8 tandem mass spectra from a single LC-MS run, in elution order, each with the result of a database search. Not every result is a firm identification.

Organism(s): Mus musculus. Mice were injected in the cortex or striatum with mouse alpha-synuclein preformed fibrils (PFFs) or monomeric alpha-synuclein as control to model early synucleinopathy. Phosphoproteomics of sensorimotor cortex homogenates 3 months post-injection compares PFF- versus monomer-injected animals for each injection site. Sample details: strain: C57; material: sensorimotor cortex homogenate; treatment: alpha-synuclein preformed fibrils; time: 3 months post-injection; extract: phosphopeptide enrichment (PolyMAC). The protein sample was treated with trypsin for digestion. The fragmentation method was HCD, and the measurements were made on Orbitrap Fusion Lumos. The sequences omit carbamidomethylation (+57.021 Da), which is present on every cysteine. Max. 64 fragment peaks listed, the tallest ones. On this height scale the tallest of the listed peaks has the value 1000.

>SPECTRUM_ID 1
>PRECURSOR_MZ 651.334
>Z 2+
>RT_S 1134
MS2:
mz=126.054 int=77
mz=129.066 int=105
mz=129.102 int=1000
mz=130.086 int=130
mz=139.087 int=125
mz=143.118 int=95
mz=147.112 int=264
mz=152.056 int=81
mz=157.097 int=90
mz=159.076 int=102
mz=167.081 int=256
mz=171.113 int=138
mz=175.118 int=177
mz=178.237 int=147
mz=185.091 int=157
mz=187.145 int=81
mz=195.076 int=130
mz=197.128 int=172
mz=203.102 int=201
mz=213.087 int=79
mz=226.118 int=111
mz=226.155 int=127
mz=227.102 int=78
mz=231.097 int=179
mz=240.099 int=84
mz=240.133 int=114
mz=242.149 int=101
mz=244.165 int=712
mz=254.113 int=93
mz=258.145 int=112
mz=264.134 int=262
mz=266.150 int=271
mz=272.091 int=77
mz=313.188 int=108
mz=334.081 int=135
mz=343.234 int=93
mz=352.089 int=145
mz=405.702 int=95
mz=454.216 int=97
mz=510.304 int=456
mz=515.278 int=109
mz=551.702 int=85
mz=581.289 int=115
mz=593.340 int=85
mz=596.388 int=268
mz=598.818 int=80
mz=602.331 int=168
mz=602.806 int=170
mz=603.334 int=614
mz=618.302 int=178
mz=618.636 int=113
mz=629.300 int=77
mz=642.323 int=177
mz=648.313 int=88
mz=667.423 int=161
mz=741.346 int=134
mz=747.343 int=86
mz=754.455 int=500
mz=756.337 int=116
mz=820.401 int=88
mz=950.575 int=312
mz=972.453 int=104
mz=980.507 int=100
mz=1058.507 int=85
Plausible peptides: {"PSS[+79.9663]PVSAPVRPK": "almost certain, 99%"}
PTMs: phosphorylation on S3
Formula: C54H93N16O19P
Precursor neutral mass: 1300.653 Da
Fragment assignments:
y1-H2O: 129.102
y1-NH3: 130.086
y1: 147.112
a2: 157.097
b2-H2O: 167.081
b2: 185.091
y2-H2O: 226.155
int. VSA-H2O: 240.133
y2: 244.165
b3-H3PO4: 254.113
int. VSA: 258.145
b3-H2O: 334.081
b3: 352.089
y10-H3PO4++: 510.304
y5: 596.388
y11++: 602.806
p-H2O++: 642.323
y6: 667.423
y7: 754.455
y9: 950.575
b10: 1058.507

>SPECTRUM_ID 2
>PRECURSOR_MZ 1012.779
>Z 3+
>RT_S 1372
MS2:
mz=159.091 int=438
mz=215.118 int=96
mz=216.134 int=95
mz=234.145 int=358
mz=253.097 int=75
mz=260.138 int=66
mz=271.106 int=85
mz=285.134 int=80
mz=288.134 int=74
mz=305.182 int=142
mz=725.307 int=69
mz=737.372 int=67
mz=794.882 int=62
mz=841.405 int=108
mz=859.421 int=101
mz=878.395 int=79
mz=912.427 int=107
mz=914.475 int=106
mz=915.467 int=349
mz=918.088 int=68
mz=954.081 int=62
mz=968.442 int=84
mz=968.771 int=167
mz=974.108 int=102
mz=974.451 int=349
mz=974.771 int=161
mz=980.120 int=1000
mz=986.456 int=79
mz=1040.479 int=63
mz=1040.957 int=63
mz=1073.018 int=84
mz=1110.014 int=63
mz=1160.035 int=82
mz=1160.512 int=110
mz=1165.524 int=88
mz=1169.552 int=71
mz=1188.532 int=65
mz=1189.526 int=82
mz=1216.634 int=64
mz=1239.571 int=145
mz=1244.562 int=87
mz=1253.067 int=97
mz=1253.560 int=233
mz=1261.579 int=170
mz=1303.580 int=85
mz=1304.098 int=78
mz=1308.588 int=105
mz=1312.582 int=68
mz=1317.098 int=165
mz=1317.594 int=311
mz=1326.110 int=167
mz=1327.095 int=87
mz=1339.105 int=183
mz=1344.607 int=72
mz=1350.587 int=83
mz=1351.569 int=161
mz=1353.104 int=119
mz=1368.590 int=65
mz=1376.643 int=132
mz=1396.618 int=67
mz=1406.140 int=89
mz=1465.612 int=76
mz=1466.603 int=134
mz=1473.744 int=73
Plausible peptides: {"WTEGGGHSREGVDDQ[+0.9840]ES[+79.9663]LRPSNQQASK": "about even, 55%", "WTEGGGHSREGVDDQES[+79.9663]LRPSN[+0.9840]QQASK": "less likely, 20%", "WTEGGGHSREGVDDQES[+79.9663]LRPSNQQASK with an M+1 precursor": "less likely, 5%"}
The 1 Da shift has two readings: isotope or deamidation.
Precursor neutral mass: 3035.315 Da
Fragment assignments, assuming the first:
immonium W: 159.091
y2-H2O: 216.134
y2: 234.145
a2: 260.138
b2: 288.134
y3: 305.182
b7: 725.307
y8-H2O: 841.405
y8: 859.421
b9: 968.442
p-H3PO4+++: 980.120
b19-H3PO4++: 1040.479
b22-H3PO4++: 1189.526
y22-H2O++: 1244.562
b12: 1253.560
y24-H3PO4++: 1261.579
b24-H3PO4++: 1317.594
y25-H3PO4++: 1326.110
b13-H2O: 1350.587
b13-NH3: 1351.569
b25-H3PO4++: 1353.104
b13: 1368.590
y26-H3PO4++: 1376.643
b26-H3PO4++: 1396.618
b14-H2O: 1465.612
b14-NH3: 1466.603

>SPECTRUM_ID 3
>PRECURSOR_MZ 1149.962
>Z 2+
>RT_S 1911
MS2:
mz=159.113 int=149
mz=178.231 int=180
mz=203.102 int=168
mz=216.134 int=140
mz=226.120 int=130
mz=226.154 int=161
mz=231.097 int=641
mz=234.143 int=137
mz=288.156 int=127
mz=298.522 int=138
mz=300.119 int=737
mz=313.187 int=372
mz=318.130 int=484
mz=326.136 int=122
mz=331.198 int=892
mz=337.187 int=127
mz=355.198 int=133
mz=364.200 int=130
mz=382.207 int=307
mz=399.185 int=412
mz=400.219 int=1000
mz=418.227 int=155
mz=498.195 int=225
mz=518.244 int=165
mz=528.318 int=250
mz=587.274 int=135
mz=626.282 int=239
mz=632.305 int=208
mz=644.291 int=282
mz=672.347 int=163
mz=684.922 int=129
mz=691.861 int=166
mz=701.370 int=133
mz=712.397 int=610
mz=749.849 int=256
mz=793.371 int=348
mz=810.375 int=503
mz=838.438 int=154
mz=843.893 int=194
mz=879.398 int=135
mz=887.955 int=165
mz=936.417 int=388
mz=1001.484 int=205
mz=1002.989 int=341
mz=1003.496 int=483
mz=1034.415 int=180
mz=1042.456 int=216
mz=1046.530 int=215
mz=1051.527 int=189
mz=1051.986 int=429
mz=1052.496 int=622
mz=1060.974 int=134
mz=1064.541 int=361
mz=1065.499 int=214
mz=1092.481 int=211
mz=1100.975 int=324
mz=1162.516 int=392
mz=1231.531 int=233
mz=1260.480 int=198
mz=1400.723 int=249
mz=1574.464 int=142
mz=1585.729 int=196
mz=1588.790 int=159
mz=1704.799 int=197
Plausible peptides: {"TESVTSGPLS[+79.9663]PEGS[+79.9663]PSKS[+79.9663]PSK": "more likely than not, 75%", "TESVTS[+79.9663]GPLSPEGS[+79.9663]PSKS[+79.9663]PSK": "less likely, 10%", "TESVTSGPLS[+79.9663]PEGS[+79.9663]PSKSPS[+79.9663]K": "less likely, 5%"}
Too few site-determining ions to place the modification firmly.
Precursor neutral mass: 2297.909 Da
Fragment assignments, assuming the first:
a2: 203.102
y2-H2O: 216.134
b2: 231.097
y2: 234.143
int. SVT: 288.156
b3-H2O: 300.119
y3-H2O: 313.187
b3: 318.130
y3: 331.198
int. SGPL: 355.198
b4-H2O: 399.185
y4-H3PO4: 400.219
y4: 498.195
b5: 518.244
y5-H3PO4: 528.318
b6-H2O: 587.274
y5: 626.282
b7-H2O: 644.291
y7-H3PO4: 712.397
y7: 810.375
y8-H3PO4: 879.398
y9-H3PO4: 936.417
p-H3PO4++: 1100.975
y11-H3PO4: 1162.516
y11: 1260.480

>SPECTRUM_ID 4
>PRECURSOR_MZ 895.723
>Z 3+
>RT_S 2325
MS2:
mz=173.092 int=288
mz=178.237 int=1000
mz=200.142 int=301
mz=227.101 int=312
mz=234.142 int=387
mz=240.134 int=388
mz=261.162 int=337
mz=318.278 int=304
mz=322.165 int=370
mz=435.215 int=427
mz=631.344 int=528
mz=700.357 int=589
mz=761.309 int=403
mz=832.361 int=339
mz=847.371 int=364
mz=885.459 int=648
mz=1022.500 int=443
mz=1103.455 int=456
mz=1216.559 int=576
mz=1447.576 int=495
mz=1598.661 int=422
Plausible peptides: {"TEEDRENTQIDDTEPLS[+79.9663]PVSNSK with an M+1 precursor": "highly likely, 85%"}
PTMs: phosphorylation on S17
Formula: C105H171N30O50P
Precursor neutral mass: 2684.147 Da (M+1 peak)
Fragment assignments:
y2: 234.142
y4: 435.215
y6: 631.344
y7-H3PO4: 700.357
b9: 1103.455
b10: 1216.559

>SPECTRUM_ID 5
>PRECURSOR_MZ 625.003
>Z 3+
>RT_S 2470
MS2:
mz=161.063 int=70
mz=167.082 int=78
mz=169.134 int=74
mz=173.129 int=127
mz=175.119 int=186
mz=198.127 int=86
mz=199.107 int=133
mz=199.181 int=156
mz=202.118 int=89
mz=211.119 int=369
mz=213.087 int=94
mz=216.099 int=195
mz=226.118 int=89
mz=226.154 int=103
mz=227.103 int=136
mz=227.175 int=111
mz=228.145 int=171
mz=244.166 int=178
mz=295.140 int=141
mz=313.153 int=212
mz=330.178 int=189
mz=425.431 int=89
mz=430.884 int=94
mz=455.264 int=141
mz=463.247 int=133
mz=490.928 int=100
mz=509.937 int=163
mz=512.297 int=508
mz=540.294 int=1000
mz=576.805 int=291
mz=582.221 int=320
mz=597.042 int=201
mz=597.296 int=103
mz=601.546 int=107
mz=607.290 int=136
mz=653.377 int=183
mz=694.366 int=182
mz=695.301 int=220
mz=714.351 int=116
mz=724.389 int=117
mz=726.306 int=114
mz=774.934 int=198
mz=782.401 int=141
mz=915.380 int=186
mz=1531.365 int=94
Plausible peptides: {"LIVCLEESLYIHN[+0.9840]IR": "more likely than not, 65%"}
Precursor neutral mass: 1871.987 Da
Fragment assignments:
y1: 175.119
a2: 199.181
y3++: 202.118
b2: 227.175
y4: 540.294
y5: 653.377
y11++: 694.366

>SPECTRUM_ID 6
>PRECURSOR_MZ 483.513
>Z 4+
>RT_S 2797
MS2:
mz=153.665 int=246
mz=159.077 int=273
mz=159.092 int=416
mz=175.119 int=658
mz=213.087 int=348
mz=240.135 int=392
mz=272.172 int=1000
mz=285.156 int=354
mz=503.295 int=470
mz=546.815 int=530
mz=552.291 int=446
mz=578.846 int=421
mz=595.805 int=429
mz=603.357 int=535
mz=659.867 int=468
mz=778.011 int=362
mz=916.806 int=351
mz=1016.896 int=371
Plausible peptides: {"ASIGNIALSPSPVRKS[+79.9663]PR with an M+1 precursor": "about even, 45%", "ASIGNIALSPS[+79.9663]PVRKSPR with an M+1 precursor": "about even, 40%"}
Too few site-determining ions to place the modification firmly.
Precursor neutral mass: 1930.023 Da (M+1 peak)
Fragment assignments, assuming the first:
b2: 159.077
y1: 175.119
y2: 272.172
int. IGN: 285.156
y9-H3PO4++: 503.295
y10-H3PO4++: 546.815
y9++: 552.291
y10++: 595.805
y11-H3PO4++: 603.357

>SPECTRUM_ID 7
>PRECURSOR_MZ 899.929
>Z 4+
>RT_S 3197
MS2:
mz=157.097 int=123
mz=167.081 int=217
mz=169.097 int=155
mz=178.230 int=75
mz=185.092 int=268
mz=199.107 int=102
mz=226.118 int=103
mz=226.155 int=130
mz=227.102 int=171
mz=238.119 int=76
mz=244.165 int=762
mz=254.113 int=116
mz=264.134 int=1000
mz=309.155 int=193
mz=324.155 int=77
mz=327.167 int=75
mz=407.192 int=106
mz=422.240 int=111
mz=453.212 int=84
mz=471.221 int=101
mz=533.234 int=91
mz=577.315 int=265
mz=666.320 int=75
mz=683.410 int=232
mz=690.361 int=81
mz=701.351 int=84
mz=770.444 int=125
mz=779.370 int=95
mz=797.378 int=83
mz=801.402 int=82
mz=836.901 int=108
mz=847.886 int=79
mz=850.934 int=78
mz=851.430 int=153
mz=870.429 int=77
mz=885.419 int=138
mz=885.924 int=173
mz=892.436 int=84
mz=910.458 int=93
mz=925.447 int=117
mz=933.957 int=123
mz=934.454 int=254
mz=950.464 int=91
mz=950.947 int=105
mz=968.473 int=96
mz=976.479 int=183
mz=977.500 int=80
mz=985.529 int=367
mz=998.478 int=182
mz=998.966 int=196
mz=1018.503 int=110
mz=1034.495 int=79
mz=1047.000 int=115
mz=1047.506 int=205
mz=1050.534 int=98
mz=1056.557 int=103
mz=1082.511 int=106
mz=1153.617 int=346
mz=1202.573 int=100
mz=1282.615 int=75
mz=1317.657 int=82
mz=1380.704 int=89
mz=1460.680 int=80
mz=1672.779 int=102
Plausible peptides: {"SPSPPPDGS[+79.9663]PAATPEIRVN[+0.9840]HEPEPASGASPGATIPK": "less likely, 20%", "SPSPPPDGS[+79.9663]PAATPEIRVNHEPEPASGASPGATIPK with an M+1 precursor": "less likely, 15%", "SPSPPPDGSPAAT[+79.9663]PEIRVNHEPEPASGASPGATIPK with an M+1 precursor": "less likely, 10%", "SPS[+79.9663]PPPDGSPAATPEIRVNHEPEPASGASPGATIPK with an M+1 precursor": "less likely, 10%"}
Precursor neutral mass: 3595.687 Da
Fragment assignments, assuming the first:
a2: 157.097
b2-H2O: 167.081
b2: 185.092
int. PGA: 226.118
y2-H2O: 226.155
y2: 244.165
b3-H2O: 254.113
int. PEP: 324.155
int. PGAT: 327.167
int. PPPD: 407.192
int. PASGAS: 471.221
y13++: 577.315
y7: 683.410
y15++: 690.361
y8: 770.444
y11: 985.529
y12: 1056.557
y13: 1153.617

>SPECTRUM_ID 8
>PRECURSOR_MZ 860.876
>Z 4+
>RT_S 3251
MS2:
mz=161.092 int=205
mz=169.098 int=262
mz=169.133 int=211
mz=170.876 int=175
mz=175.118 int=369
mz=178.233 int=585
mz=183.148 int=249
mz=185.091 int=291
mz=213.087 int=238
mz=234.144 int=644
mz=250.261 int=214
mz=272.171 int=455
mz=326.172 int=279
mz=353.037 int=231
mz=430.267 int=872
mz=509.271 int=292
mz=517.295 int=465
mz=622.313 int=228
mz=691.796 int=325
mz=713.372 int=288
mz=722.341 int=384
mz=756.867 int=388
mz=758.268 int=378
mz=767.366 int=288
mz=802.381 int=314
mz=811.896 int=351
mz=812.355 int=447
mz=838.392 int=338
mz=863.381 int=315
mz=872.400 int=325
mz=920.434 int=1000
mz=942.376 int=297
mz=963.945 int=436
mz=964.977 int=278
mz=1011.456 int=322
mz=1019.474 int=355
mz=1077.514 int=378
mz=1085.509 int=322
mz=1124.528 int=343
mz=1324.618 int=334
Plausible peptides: {"TS[+79.9663]PDTDSEMLIDQSPSDDKGHTEENLSPVSK with an M+1 precursor": "less likely, 35%", "TSPDTDS[+79.9663]EMLIDQSPSDDKGHTEENLSPVSK with an M+1 precursor": "less likely, 10%", "TSPDT[+79.9663]DSEMLIDQSPSDDKGHTEENLSPVSK with an M+1 precursor": "less likely, 5%", "T[+79.9663]SPDTDSEMLIDQSPSDDKGHTEENLSPVSK with an M+1 precursor": "less likely, 5%"}
Too few site-determining ions to place the modification firmly.
Precursor neutral mass: 3439.475 Da (M+1 peak)
Fragment assignments, assuming the first:
y2: 234.144
y4: 430.267
y5: 517.295
y13++: 713.372
y17++: 920.434
y18++: 963.945
y19-NH3++: 1019.474
y20++: 1085.509